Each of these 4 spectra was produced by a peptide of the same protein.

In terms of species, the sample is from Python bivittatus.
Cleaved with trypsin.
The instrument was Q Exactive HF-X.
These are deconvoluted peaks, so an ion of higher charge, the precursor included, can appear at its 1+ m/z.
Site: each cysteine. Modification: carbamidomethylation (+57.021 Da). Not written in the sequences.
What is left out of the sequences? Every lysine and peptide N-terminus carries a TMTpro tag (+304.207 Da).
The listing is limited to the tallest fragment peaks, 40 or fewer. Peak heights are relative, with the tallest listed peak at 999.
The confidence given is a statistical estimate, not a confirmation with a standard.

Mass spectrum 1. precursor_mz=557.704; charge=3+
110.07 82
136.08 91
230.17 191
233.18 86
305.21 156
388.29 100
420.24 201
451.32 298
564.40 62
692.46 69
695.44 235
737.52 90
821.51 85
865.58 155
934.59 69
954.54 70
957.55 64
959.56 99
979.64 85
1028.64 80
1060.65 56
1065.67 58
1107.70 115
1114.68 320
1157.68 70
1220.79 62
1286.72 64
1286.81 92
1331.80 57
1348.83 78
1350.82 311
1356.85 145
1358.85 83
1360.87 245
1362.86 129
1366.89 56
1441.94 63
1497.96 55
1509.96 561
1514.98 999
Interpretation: KLEGALK
Match confidence: 0.99
Marked peaks: whole tag (305.21), y1 (451.32), y2 (564.40), y4 (692.46), b1 (737.52), y5 (821.51), y6 (934.59), b3 (979.64), b5 (1107.70), b6 (1220.79)

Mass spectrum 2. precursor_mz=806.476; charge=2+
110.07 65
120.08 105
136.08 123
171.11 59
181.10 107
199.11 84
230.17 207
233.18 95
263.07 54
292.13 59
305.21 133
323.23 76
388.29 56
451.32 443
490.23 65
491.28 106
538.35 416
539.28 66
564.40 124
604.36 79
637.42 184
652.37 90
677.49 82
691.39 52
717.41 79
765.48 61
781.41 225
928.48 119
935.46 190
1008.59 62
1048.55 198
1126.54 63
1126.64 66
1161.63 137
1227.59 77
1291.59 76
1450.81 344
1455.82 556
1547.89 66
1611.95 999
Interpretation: GELSDELLK
Match confidence: 0.99
Marked peaks: whole tag (305.21), y1 (451.32), b2 (491.28), y2 (564.40), b3 (604.36), y3 (677.49), b4 (691.39), b6 (935.46), y6 (1008.59), b7 (1048.55), b8 (1161.63), p (1611.95)

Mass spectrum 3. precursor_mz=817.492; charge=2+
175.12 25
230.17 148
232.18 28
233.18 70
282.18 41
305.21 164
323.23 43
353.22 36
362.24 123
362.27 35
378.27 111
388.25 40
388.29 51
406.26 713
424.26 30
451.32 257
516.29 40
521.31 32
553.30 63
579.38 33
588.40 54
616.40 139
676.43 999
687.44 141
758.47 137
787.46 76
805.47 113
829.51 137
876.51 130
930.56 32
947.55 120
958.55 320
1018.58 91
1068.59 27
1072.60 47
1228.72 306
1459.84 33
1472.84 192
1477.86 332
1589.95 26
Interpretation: TPLAAAEPQK
Match confidence: 0.99
Marked peaks: internal PLA (282.18), whole tag (305.21), internal PLAA (353.22), a1 (378.27), b1 (406.26), internal PLAAA (424.26), y1 (451.32), internal PLAAAE (553.30), y2 (579.38), a3 (588.40), b3 (616.40), y3 (676.43), b4 (687.44), b5 (758.47), y4-H2O (787.46), y4 (805.47), b6 (829.51), y5 (876.51), a7 (930.56), y6 (947.55), b7 (958.55), y7 (1018.58), y9 (1228.72)

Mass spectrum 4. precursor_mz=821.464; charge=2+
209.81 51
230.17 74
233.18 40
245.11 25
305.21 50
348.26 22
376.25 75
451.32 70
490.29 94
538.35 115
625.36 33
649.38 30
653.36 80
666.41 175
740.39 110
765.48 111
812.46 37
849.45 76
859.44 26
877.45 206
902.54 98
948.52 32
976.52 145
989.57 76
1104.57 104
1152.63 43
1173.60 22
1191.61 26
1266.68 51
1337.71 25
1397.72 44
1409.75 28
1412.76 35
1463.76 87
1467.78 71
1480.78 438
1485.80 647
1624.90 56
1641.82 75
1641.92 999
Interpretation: ANYSHVQSK
Match confidence: 0.99
Marked peaks: whole tag (305.21), a1 (348.26), b1 (376.25), y1 (451.32), b2 (490.29), y2 (538.35), a3 (625.36), y3-NH3 (649.38), b3 (653.36), y3 (666.41), b4 (740.39), y4 (765.48), p-H2O^2 (812.46), a5 (849.45), b5-H2O (859.44), b5 (877.45), y5 (902.54), a6 (948.52), b6 (976.52), y6 (989.57), b7 (1104.57), y7 (1152.63), b8-H2O (1173.60), b8 (1191.61), y8 (1266.68), p (1641.92)

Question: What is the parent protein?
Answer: Microtubule-associated protein (MAP4, A0A9F5IVT9).